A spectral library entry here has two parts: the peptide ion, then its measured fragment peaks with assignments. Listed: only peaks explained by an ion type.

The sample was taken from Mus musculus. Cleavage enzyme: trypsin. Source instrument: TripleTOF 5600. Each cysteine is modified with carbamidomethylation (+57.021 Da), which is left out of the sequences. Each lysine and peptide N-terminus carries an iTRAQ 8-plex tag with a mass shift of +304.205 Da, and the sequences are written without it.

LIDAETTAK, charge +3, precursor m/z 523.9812
102.056=8(E immonium)  305.215=33(whole tag)  390.304=7(a1)  418.296=85(b1)  451.321=72(y1)
522.359=27(y2)  531.387=19(b2)  623.418=6(y3)  646.410=100(b3)  717.443=21(b4)
724.464=6(y4)  846.485=13(b5)  929.532=9(b6-H2O)
Conf.: 99%